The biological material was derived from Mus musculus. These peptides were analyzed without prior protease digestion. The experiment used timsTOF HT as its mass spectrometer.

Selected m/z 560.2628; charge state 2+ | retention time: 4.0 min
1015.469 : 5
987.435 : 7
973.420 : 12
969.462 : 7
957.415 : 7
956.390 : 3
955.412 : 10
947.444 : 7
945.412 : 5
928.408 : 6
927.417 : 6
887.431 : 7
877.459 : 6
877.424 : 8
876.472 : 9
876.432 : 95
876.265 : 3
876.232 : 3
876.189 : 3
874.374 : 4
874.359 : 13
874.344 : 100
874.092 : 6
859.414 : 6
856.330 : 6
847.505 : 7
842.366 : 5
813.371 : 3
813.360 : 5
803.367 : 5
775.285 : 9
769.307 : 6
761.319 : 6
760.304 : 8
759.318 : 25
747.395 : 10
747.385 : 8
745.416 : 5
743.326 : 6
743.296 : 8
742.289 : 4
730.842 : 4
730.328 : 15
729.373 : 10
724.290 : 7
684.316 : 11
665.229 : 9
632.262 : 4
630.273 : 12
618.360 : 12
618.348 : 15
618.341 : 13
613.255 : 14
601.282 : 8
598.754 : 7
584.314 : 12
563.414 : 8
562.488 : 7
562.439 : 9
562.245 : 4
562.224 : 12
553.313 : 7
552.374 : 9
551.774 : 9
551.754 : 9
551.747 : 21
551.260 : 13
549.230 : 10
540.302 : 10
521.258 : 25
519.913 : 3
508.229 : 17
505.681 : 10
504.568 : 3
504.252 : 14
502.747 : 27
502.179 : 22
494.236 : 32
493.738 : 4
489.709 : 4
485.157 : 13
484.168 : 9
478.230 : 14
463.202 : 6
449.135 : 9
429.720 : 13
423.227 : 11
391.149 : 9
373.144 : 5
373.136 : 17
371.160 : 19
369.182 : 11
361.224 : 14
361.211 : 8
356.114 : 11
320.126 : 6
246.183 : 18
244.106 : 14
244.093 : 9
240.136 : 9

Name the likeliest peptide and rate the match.
- DQEEKEDVK (very strong, 99%)

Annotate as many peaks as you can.
ion	m/z
b7	874.34
y7	876.43
y8-NH3²⁺	494.24
y8²⁺	502.75
b6	759.32
b4	502.18
parent-NH3²⁺	551.75
b6-H2O²⁺	371.16
y2	246.18
b3	373.14
y5	618.35
b5-NH3	613.26
parent-H2O²⁺	551.26
y7-H2O²⁺	429.72
b4-NH3	485.16
b8	973.42
b5	630.27
b3-NH3	356.11
b8-H2O	955.41
y6-H2O	729.37
b4-H2O	484.17
b2	244.09
y3	361.21
y6	747.39
b7-H2O	856.33
y7-NH3	859.41
a8	945.41
y8-H2O²⁺	493.74
b6-NH3	742.29
b8-NH3	956.39

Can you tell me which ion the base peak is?
The ion observed at m/z 874.344 is b7. It represents the first 7 residues (DQEEKED), charge 1+.

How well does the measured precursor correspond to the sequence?
Calculated m/z: 560.2619; error: +1.7 ppm.